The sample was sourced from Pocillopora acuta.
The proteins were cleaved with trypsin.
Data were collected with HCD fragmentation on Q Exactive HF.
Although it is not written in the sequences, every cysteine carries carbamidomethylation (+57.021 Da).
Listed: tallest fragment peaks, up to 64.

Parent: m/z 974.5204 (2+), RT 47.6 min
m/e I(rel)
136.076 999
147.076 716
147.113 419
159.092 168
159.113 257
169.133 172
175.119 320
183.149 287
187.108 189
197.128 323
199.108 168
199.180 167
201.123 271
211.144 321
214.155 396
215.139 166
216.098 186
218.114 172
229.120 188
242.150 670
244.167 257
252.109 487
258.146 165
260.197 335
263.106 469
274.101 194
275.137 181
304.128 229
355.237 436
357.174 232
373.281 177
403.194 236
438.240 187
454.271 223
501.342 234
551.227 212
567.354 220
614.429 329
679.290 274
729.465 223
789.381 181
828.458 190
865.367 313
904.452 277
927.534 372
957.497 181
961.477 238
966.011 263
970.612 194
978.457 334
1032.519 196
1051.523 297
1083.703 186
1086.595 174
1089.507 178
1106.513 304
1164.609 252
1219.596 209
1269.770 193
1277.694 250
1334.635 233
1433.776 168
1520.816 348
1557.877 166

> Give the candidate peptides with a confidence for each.
HNNANQWLQIDLGALLK (near certain)

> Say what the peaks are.
147.11 → y1
159.09 → imm(W)
242.15 → internal LGA
252.11 → b2
260.20 → y2
355.24 → internal LQI
373.28 → y3
501.34 → y5
551.23 → b5
614.43 → y6
679.29 → b6
865.37 → b7
966.01 → precursor-NH3++
978.46 → b8
1106.51 → b9
1219.60 → b10
1269.77 → y11
1334.64 → b11

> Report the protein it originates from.
Uncharacterized protein (pdam_00017406, A0A3M6V513, Pocillopora damicornis), residues 1615 to 1631 (other genes whose proteins hold it: 1).